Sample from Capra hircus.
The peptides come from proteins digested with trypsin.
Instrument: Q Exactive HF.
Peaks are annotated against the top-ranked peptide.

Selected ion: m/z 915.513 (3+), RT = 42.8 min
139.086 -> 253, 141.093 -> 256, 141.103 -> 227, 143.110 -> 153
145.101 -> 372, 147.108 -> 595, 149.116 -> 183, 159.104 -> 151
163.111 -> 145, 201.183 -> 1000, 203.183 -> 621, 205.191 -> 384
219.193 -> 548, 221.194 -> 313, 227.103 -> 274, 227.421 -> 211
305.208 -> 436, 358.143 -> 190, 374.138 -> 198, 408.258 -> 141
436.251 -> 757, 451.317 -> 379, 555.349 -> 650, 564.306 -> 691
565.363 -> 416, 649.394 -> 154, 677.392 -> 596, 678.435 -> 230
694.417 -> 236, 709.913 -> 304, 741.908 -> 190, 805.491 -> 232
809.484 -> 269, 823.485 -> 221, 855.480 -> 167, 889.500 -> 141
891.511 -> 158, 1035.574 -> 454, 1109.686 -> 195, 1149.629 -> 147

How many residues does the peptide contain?
The peptide has 15 residues.

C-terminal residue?
The residue is lysine (K).

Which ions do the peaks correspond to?
y_1 +K[iTRAQ8plex] 451.32 | y_2 +N 565.36 | y_3 +L 678.44 | y_4 +M 809.48 | y_6 +PE 1035.57 | y_7 +N 1149.63 | b_1 +[iTRAQ8plex]-M 436.25 | b_2 +Q 564.31 | b_3 +L 677.39 | b_4 +K[iTRAQ8plex] 1109.69 | b_4 2+ 555.35 | b_7 2+ +PM[Oxidation]E 741.91 | b_9 2+ +IN 855.48 | a_1 408.26 | a_3 649.39 | internal PE 227.10 | internal PEM 358.14 | internal PM[Oxidation]E 374.14

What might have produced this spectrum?
#1 [iTRAQ8plex]-MQLK[iTRAQ8plex]PM[Oxidation]EINPEMLNK[iTRAQ8plex]	very high, 99%

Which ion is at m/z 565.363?
The peak at m/z 565.363 comes from y_2, that is, the last 2 residues (NK), charge 1+.